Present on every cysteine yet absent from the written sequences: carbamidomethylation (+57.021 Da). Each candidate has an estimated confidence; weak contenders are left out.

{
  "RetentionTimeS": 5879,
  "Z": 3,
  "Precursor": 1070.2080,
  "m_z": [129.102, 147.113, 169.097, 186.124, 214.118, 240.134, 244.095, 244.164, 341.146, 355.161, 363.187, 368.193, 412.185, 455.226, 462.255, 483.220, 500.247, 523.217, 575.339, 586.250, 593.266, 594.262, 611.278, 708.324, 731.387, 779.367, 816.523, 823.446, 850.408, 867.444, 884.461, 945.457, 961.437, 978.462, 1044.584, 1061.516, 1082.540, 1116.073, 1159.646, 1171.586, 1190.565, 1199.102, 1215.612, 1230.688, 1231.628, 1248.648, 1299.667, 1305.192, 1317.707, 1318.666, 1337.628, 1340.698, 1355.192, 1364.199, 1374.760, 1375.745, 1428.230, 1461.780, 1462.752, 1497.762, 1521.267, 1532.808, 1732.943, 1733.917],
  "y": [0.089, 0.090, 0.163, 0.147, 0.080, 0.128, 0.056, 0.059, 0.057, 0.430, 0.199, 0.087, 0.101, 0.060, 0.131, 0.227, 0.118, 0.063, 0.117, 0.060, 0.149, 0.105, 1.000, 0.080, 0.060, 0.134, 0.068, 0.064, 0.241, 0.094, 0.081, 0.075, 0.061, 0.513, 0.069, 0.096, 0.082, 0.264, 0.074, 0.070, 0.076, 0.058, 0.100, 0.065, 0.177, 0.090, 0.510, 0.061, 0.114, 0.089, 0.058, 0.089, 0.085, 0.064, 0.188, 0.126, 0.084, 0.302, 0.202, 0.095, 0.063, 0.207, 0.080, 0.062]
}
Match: PAADGAQPAAQPDQSASLASGSADIDKILVTDK (prob. 99%)
Elemental formula: C135H222N38O52; Precursor error: +3.9 ppm; Bond coverage: 24 of 32; Taxon: Rhizobium johnstonii; Order not fixed by the main ion series: P1-A2, P12-D13, Q14-A16, D24-D26, K27-I28, T31-D32
Labelled peaks: 147.113 (y1); 363.187 (y3); 462.255 (y4); 575.339 (y5); 816.523 (y7); 1159.646 (y10); 1230.688 (y11); 1317.707 (y12); 1374.760 (y13); 1461.780 (y14); 731.387 (y14^2); 1532.808 (y15); 823.446 (y16^2); 1732.943 (y17); 1116.073 (y22^2); 1215.612 (y24^2); 1299.667 (y26^2); 169.097 (b2); 240.134 (b3); 355.161 (b4); 412.185 (b5); 483.220 (b6); 611.278 (b7); 708.324 (b8); 779.367 (b9); 850.408 (b10); 978.462 (b11); 1190.565 (b13); 129.102 (y1-H2O); 1171.586 (y23-NH3^2); 1355.192 (y27-NH3^2); 593.266 (b7-H2O); 594.262 (b7-NH3); 961.437 (b11-NH3); 455.226 (a6); 244.095 (internal DQ); 341.146 (internal QPD); 368.193 (internal AQPA); 586.250 (internal PDQSAS)

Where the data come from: Proteolysis was carried out with trypsin. Note that the data were acquired on Orbitrap Exploris 480 with HCD fragmentation.